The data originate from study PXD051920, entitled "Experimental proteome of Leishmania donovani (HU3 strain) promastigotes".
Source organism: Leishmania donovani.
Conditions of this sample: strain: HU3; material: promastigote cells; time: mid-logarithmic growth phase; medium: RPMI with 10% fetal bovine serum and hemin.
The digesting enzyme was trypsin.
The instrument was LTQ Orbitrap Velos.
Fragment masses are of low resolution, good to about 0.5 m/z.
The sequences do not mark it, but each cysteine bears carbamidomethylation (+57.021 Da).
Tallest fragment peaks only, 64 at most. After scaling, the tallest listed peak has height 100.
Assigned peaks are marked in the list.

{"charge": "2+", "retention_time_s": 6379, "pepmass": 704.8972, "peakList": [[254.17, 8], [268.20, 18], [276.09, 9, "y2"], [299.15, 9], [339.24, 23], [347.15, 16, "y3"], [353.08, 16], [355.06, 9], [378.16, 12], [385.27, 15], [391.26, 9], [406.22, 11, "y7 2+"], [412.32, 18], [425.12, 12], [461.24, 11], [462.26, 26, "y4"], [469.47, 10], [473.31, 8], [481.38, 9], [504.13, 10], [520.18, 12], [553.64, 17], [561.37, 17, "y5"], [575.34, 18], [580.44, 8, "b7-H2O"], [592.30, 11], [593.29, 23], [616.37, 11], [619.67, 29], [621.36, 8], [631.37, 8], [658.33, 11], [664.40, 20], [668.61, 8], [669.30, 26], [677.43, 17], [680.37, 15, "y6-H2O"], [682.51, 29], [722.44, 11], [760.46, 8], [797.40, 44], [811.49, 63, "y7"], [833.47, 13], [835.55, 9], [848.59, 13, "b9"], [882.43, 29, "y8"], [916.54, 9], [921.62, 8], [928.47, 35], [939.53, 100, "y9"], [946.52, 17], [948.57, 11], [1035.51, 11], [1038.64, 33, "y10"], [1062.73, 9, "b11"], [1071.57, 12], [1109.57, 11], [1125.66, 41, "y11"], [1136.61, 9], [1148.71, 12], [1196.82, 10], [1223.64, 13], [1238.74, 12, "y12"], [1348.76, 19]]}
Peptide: VALSVGAIHVDAEK
Chance of being right: 99%
Other possibilities: nothing close
Elemental formula: C62H105N17O20; Monoisotopic mass: 1407.7722 Da; Error: +5.4 ppm; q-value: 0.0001; Order not fixed by the main ion series: V1-A2, I8-H9, E13-K14